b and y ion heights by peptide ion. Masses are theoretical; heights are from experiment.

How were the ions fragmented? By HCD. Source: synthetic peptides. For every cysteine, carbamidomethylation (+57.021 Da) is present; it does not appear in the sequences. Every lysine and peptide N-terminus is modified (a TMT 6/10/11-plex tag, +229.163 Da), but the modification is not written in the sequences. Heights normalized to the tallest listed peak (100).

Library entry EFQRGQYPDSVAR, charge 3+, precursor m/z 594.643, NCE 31
175.1190 ... 44 = y1
322.6718 ... 12 = y6(2+)
359.2128 ... 6 = b1
395.7241 ... 19 = b4(2+)
424.2348 ... 6 = b5(2+)
432.2565 ... 62 = y4
488.2641 ... 6 = b6(2+)
506.2812 ... 6 = b2
547.2834 ... 6 = y5
569.7958 ... 12 = b7(2+)
634.3398 ... 6 = b3
644.3362 ... 44 = y6
675.8356 ... 100 = b9(2+)
712.3575 ... 12 = y12(2+)
719.3516 ... 38 = b10(2+)
768.8859 ... 31 = b11(2+)
804.4044 ... 38 = b12(2+)
807.3995 ... 12 = y7
992.4796 ... 19 = y9

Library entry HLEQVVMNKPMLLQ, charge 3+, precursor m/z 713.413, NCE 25
147.0764 ... 19 = y1
260.1605 ... 12 = y2
369.2108 ... 22 = b4(2+)
418.7450 ... 35 = b5(2+)
468.2792 ... 19 = b6(2+)
533.7995 ... 4 = b7(2+)
601.3378 ... 27 = y5
602.3432 ... 10 = y8(2+)
609.3558 ... 4 = b3
737.4144 ... 5 = b4
769.4499 ... 100 = b9(2+)
836.4828 ... 7 = b5
883.4965 ... 11 = b11(2+)
935.5512 ... 5 = b6
940.0385 ... 23 = b12(2+)
958.5957 ... 2 = y6
996.5806 ... 17 = b13(2+)
1066.5917 ... 2 = b7
1072.6387 ... 6 = y7
1203.6791 ... 7 = y8
1302.7476 ... 4 = y9

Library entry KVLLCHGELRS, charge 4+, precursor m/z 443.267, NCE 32
106.0499 ... 3 = y1
262.1510 ... 2 = y2
294.2177 ... 7 = b1(2+)
343.7519 ... 23 = b2(2+)
349.6826 ... 28 = y6(2+)
375.2350 ... 31 = y3
400.2939 ... 89 = b3(2+)
403.9229 ... 10 = b6(3+)
422.9301 ... 11 = b7(3+)
429.6980 ... 4 = y7(2+)
456.8360 ... 100 = b4(2+)
465.9443 ... 12 = b8(3+)
503.6389 ... 3 = b9(3+)
504.2776 ... 16 = y4
536.8513 ... 94 = b5(2+)
542.7820 ... 1 = y9(2+)
561.2991 ... 100 = y5
587.4281 ... 1 = b1
698.3580 ... 20 = y6
799.5806 ... 1 = b3
858.3887 ... 5 = y7
912.6647 ... 2 = b4
971.4727 ... 1 = y8

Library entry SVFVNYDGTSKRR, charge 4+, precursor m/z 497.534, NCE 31
175.1190 ... 12 = y1
311.8646 ... 100 = y6(3+)
317.2022 ... 3 = b1
350.2069 ... 3 = y7(3+)
404.5613 ... 12 = y8(3+)
416.2707 ... 34 = b2
442.5756 ... 18 = y9(3+)
467.2932 ... 36 = y6(2+)
475.5984 ... 8 = y10(3+)
524.8067 ... 43 = y7(2+)
563.3391 ... 83 = b3
605.0051 ... 8 = b12(3+)
606.3383 ... 38 = y8(2+)
662.4075 ... 25 = b4
663.3598 ... 49 = y9(2+)
712.8940 ... 8 = y10(2+)
776.4504 ... 19 = b5
786.4282 ... 3 = y11(2+)
939.5137 ... 1 = b6
1054.5406 ... 13 = b7

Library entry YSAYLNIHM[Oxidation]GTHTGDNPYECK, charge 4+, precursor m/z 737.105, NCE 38
268.6568 ... 4 = y2(2+)
376.2757 ... 50 = y1
393.2336 ... 7 = b1
463.2362 ... 24 = y5(2+)
480.2656 ... 7 = b2
536.3064 ... 78 = y2
545.2713 ... 2 = b12(3+)
551.3027 ... 24 = b3
578.9539 ... 4 = b13(3+)
596.3217 ... 14 = b8(2+)
636.3033 ... 9 = b15(3+)
665.3490 ... 100 = y3
668.9750 ... 13 = y15(3+)
674.3177 ... 25 = b16(3+)
698.3500 ... 4 = b10(2+)
706.6686 ... 5 = b17(3+)
714.3660 ... 37 = b4
817.4034 ... 6 = b12(2+)
827.4501 ... 21 = b5
828.4123 ... 42 = y4
867.9272 ... 3 = b13(2+)
925.4651 ... 24 = y5
941.4930 ... 36 = b6
953.9514 ... 4 = b15(2+)
1010.9728 ... 11 = b16(2+)
1039.5081 ... 4 = y6
1054.5770 ... 18 = b7
1191.6360 ... 4 = b8